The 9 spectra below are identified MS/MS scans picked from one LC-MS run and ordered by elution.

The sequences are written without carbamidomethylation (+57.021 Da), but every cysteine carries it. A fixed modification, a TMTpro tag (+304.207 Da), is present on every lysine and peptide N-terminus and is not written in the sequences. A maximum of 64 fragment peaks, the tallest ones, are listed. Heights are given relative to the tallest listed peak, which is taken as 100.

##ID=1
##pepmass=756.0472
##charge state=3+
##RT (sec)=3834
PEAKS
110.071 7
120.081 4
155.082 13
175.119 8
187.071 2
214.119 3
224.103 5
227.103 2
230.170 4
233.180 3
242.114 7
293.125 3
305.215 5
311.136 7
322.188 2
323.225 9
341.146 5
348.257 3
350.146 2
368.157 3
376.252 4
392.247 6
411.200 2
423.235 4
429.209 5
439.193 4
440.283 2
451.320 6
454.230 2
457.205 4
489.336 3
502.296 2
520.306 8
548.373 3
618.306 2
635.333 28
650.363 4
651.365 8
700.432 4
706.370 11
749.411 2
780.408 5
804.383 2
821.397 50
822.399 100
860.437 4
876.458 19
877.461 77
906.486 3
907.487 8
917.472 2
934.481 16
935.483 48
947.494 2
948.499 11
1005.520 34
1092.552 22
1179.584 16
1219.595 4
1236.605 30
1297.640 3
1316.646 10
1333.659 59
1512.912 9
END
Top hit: SQDADLPGSSGAPENLTFR
Reliability: confident
Close rivals: nothing close
Annotation: F immonium 120.081, y1 175.119, PGS-H2O internal 224.103, PGS internal 242.114, intact tag 305.215, y2 322.188, PEN internal 341.146, b1 392.247, y3 423.235, PENL internal 454.230, PGSSGA internal 457.205, b2-H2O 502.296, b2 520.306, y12²⁺ 618.306, b3 635.333, y5 650.363, b4 706.370, b5 821.397, y7 876.458, a6 906.486, b6 934.481, y8 947.494

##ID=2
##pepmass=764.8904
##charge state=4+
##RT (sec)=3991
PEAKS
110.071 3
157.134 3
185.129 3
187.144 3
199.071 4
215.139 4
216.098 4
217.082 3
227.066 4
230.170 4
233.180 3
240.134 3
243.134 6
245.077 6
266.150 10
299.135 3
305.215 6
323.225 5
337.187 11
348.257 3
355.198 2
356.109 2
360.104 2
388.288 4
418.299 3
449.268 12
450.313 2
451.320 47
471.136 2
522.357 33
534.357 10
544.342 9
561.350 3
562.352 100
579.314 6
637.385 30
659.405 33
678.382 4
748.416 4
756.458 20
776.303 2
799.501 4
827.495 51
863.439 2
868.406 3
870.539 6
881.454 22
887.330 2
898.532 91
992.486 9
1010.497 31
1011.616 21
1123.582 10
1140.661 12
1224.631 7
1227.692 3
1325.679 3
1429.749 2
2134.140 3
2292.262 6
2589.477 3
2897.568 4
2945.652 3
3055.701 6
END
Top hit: GSLPPAALESSDSTNTTIEDEDAK
Reliability: confident
Close rivals: nothing close
Annotation: AL-CO internal 157.134, AL internal 185.129, TI-CO internal 187.144, ES-H2O internal 199.071, TI internal 215.139, TN internal 216.098, ES internal 217.082, ED-H2O internal 227.066, PAA internal 240.134, LE internal 243.134, ED internal 245.077, PPA internal 266.150, intact tag 305.215, PPAA internal 337.187, DED internal 360.104, b2 449.268, y1 451.320, y2 522.357, a3 534.357, b3-H2O 544.342, b3 562.352, PPAALE internal 579.314, y3 637.385, b4 659.405, y4-H2O 748.416, b5 756.458, a6 799.501, b6 827.495, y5-H2O 863.439, a7 870.539, y5 881.454, b7 898.532, y6-H2O 992.486, y6 1010.497, b8 1011.616, y7 1123.582, b9 1140.661, y8 1224.631, b10 1227.692, y9 1325.679, b12 1429.749

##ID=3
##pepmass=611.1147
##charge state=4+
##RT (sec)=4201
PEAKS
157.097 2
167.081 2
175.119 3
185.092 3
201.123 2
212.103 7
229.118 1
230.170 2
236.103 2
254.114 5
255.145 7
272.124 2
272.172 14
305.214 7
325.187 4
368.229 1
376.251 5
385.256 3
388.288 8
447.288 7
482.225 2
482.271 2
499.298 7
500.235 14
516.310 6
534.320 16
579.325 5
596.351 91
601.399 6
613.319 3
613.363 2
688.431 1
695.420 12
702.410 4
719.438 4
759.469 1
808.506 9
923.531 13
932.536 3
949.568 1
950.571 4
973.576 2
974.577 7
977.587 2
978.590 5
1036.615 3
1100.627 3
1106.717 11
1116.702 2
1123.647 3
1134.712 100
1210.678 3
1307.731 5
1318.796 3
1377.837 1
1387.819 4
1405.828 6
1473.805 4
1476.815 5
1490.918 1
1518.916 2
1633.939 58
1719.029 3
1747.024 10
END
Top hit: AASPAKPSSLDLVPNLPR
Reliability: confident
Close rivals: nothing close
Annotation: SP-CO internal 157.097, SP-H2O internal 167.081, y1 175.119, SP internal 185.092, SL internal 201.123, PN internal 212.103, LD internal 229.118, PSS-H2O internal 254.114, y2-NH3 255.145, PSS internal 272.124, y2 272.172, intact tag 305.214, PNL internal 325.187, y3-NH3 368.229, b1 376.251, y3 385.256, b2 447.288, y4-NH3 482.271, y4 499.298, PSSLD internal 500.235, b3-H2O 516.310, b3 534.320, y5-NH3 579.325, y5 596.351, PAK internal 601.399, PSSLDL internal 613.319, b4-H2O 613.363, SPAK internal 688.431, y6 695.420, b5 702.410, y7 808.506, y8 923.531, y9 1036.615, a6 1106.717, b6-H2O 1116.702, y10 1123.647, b6 1134.712, y11 1210.678, y12 1307.731, b8 1318.796, a9 1377.837, b9-H2O 1387.819, b9 1405.828, a10 1490.918, b10 1518.916, b11 1633.939, a12 1719.029, b12 1747.024

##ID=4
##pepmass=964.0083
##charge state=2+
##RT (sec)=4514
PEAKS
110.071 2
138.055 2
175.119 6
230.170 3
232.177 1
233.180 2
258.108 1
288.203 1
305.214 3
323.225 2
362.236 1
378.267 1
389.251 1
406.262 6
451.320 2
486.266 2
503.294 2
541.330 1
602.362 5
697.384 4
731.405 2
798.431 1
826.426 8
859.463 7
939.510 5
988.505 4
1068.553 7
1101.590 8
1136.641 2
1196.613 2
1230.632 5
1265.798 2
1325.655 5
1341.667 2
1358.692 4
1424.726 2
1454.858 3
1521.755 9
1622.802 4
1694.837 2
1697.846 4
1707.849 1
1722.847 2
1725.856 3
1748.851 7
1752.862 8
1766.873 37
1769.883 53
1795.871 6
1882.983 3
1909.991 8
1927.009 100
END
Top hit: TYQELEQEVNTLR
Reliability: confident
Close rivals: nothing close
Annotation: y1 175.119, y2 288.203, intact tag 305.214, a1 378.267, y3 389.251, b1 406.262, y4-NH3 486.266, y4 503.294, a2 541.330, y5 602.362, b3 697.384, y6 731.405, a4 798.431, b4 826.426, y7 859.463, b5 939.510, y8 988.505, b6 1068.553, y9 1101.590, b7 1196.613, y10 1230.632, b8 1325.655, y11-NH3 1341.667, y11 1358.692, b9 1424.726, y12 1521.755, precursor 1927.009

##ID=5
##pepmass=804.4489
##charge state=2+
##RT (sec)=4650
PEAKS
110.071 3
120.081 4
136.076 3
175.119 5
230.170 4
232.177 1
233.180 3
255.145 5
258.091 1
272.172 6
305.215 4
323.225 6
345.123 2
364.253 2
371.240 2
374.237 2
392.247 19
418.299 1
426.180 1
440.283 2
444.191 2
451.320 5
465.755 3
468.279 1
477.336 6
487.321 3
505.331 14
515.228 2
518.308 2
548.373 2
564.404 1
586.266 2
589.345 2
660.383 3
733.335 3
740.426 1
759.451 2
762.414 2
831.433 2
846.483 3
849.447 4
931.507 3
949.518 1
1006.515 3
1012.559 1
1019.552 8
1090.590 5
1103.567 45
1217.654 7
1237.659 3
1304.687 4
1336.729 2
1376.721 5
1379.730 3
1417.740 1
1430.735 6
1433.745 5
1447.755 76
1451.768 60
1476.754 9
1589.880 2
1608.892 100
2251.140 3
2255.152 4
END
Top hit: SIPCSVAAFVPR
Reliability: confident
Close rivals: nothing close
Annotation: F immonium 120.081, y1 175.119, y2-NH3 255.145, y2 272.172, intact tag 305.215, PCS internal 345.123, a1 364.253, y3 371.240, b1 392.247, PCSV internal 444.191, a2 477.336, b2-H2O 487.321, b2 505.331, PCSVA internal 515.228, y4 518.308, PCSVAA internal 586.266, y5 589.345, y6 660.383, y7 759.451, b4 762.414, b5-H2O 831.433, y8 846.483, b5 849.447, y9 1006.515, b7 1019.552, b8 1090.590, y10 1103.567, b9 1237.659, b10 1336.729

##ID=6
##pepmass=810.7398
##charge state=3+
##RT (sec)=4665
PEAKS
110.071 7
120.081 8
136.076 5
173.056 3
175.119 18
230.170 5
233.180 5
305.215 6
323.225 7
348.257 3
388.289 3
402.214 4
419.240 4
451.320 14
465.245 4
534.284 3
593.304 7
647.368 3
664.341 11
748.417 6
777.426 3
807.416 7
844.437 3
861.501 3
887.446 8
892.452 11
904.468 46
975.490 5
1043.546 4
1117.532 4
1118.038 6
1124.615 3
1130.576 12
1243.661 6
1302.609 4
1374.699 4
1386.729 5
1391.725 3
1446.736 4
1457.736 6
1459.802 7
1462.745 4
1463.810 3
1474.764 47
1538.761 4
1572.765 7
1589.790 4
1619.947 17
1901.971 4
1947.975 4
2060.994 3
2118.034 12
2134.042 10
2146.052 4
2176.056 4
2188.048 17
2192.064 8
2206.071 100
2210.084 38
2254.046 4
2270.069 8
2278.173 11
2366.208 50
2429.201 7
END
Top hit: CQALDM[+15.9949]MISRPPGFSPFR
Reliability: confident
Close rivals: nothing close
Annotation: F immonium 120.081, y1 175.119, intact tag 305.215, y3-NH3 402.214, y3 419.240, b1 465.245, b2 593.304, b3 664.341, b4 777.426, y7 807.416, y8-NH3 887.446, b5 892.452, y8 904.468, b6-CH4SO 975.490, y9-NH3 1043.546, y10-NH3 1130.576, y11-NH3 1243.661, y12-NH3 1374.699, y12 1391.725, b10-CH4SO 1462.745, y13-CH4SO 1474.764, y13 1538.761, y14-CH4SO 1589.790, y17-CH4SO 1901.971, b15-CH4SO 1947.975

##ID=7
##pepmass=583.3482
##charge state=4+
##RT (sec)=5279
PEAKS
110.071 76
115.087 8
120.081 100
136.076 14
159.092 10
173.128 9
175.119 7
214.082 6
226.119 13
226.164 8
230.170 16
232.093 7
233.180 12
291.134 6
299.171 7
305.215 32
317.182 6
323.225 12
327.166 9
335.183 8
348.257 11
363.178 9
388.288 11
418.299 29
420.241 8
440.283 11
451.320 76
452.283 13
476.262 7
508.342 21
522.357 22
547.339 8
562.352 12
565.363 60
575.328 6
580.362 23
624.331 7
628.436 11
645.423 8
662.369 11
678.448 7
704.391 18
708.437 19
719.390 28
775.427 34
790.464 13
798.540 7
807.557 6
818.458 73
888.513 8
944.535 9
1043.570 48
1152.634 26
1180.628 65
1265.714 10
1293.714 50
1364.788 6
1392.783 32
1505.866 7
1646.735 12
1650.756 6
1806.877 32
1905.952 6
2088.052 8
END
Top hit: IEDGVPQHLVLFLGGK
Reliability: confident
Close rivals: nothing close
Annotation: H immonium 110.071, F immonium 120.081, PQ internal 226.119, y1²⁺ 226.164, intact tag 305.215, PQH internal 363.178, b1 418.299, y1 451.320, PQHL internal 476.262, y2 508.342, b2 547.339, y3 565.363, PQHLV internal 575.328, b3 662.369, y4 678.448, y10²⁺ 708.437, b4 719.390, a5 790.464, b5 818.458, b7 1043.570, a8 1152.634, b8 1180.628, a9 1265.714, b9 1293.714, a10 1364.788, b10 1392.783, b11 1505.866

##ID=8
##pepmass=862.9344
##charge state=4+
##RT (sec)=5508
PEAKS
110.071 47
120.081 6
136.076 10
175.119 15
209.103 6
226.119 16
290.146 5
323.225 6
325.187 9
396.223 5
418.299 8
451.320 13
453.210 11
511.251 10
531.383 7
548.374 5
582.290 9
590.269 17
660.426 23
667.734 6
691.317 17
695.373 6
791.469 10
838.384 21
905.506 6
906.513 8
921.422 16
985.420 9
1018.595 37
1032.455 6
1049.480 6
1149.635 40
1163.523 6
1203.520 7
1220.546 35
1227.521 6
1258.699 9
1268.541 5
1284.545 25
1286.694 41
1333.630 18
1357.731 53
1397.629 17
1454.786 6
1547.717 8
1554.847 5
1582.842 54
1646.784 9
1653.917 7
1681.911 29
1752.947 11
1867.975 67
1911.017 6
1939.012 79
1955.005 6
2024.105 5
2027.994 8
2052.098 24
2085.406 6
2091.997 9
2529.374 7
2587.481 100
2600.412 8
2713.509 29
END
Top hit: LLEMNLMHAPQVADAILGNQM[+15.9949]FTHYDR
Reliability: confident
Close rivals: nothing close
Annotation: H immonium 110.071, F immonium 120.081, Y immonium 136.076, y1 175.119, HA internal 209.103, PQ internal 226.119, y2 290.146, PQV internal 325.187, APQV internal 396.223, b1 418.299, y3 453.210, PQVAD internal 511.251, b2 531.383, PQVADA internal 582.290, y4 590.269, b3 660.426, y5 691.317, b4 791.469, y6 838.384, b5 905.506, y7-CH4SO 921.422, y7 985.420, b6 1018.595, y8-CH4SO 1049.480, b7 1149.635, y9-CH4SO 1163.523, y10-CH4SO 1220.546, y9 1227.521, a8 1258.699, y10 1284.545, b8 1286.694, y11-CH4SO 1333.630, b9 1357.731, y11 1397.629, b10 1454.786, a11 1554.847, b11 1582.842, a12 1653.917, b12 1681.911, b13 1752.947, b14 1867.975, a15 1911.017, b15 1939.012, a16 2024.105, y18-CH4SO 2027.994, b16 2052.098, y18 2091.997

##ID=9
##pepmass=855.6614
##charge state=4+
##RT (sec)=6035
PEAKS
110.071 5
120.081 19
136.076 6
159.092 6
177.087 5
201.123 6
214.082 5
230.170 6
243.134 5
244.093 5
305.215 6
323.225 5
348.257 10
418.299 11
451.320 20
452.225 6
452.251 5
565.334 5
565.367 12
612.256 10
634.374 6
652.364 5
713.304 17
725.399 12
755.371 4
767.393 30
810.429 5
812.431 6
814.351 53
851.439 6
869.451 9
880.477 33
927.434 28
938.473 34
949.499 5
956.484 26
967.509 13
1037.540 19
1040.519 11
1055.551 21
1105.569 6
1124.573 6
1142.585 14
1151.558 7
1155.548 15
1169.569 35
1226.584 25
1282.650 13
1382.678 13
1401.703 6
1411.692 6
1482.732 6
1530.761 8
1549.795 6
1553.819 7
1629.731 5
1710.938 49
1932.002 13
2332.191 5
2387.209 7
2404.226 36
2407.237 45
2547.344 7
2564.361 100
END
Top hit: LFCSGSVSSATFLESCGVADLITTCYGGR
Reliability: confident
Close rivals: nothing close
Annotation: F immonium 120.081, Y immonium 136.076, LE internal 243.134, intact tag 305.215, b1 418.299, y4 452.225, b2 565.367, y5 612.256, y6 713.304, b3 725.399, b4 812.431, y7 814.351, b5-H2O 851.439, b5 869.451, y8 927.434, b6-H2O 938.473, b6 956.484, b7-H2O 1037.540, y9 1040.519, b7 1055.551, b8-H2O 1124.573, b8 1142.585, y10 1155.548, y11 1226.584, b10-H2O 1282.650, y13 1382.678, b11 1401.703, b12-H2O 1530.761, y15 1629.731

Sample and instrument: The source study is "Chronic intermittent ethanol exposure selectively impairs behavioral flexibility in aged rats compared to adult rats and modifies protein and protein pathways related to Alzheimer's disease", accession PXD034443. The analysed material came from Rattus norvegicus. Sample conditions: material: hippocampus; time: aged (70 weeks old at start); tmt mix: ethanol gavage and water gavage rats; fraction: 13. The digest was prepared with trypsin. Spectra from Q Exactive HF.